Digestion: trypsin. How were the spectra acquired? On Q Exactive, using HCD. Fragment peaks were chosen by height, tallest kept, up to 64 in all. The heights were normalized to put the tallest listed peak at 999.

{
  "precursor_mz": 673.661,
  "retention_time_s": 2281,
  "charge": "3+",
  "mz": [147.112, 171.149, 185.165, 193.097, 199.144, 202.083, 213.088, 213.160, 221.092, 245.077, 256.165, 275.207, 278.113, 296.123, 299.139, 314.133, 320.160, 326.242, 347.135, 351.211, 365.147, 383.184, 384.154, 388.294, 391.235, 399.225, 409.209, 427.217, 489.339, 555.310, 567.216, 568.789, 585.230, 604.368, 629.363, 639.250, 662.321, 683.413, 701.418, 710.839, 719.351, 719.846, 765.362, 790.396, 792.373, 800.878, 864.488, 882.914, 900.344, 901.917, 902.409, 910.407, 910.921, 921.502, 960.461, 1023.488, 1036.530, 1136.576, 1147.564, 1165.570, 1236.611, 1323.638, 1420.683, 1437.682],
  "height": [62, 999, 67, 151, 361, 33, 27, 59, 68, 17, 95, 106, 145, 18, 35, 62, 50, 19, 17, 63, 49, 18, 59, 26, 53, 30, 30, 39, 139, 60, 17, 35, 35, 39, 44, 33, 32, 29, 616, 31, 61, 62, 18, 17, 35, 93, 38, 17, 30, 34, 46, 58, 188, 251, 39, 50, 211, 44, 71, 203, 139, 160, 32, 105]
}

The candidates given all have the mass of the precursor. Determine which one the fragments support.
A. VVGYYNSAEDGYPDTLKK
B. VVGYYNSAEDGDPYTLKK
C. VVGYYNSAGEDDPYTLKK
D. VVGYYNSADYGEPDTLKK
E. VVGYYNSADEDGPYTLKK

Candidate A: VVGYYNSAEDGYPDTLKK. Ion types: b and y; matched: 21 for A, 18 for B, 16 for C, 18 for D and 16 for E.

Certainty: almost certain
Fragment annotation: [(171.149, "a2"), (701.418, "y6"), (199.144, "b2"), (921.502, "y8"), (1036.530, "y9"), (1165.570, "y10"), (910.921, "y16++"), (1323.638, "y12"), (193.097, "int(GY-CO)"), (278.113, "int(YN)"), (489.339, "y4"), (1236.611, "y11"), (275.207, "y2"), (1437.682, "y13"), (256.165, "b3"), (800.878, "y14++"), (1147.564, "y10-H2O"), (221.092, "int(GY)"), (351.211, "y6++"), (719.846, "y13++ iso1"), (314.133, "int(PDT)"), (147.112, "y1"), (719.351, "y13++"), (555.310, "int(PDTLK)"), (384.154, "int(GYY)"), (320.160, "int(VGY)"), (365.147, "int(YNS)"), (902.409, "y16-NH3++"), (427.217, "int(PDTL)"), (604.368, "y5"), (960.461, "y17++"), (864.488, "y7"), (901.917, "y16-H2O++"), (202.083, "int(NS)"), (662.321, "y12++"), (710.839, "y13-NH3++"), (683.413, "y6-H2O"), (213.088, "int(PD)"), (388.294, "y3"), (296.123, "int(PDT-H2O)"), (765.362, "b7-H2O"), (245.077, "int(ED)"), (347.135, "int(YNS-H2O)")]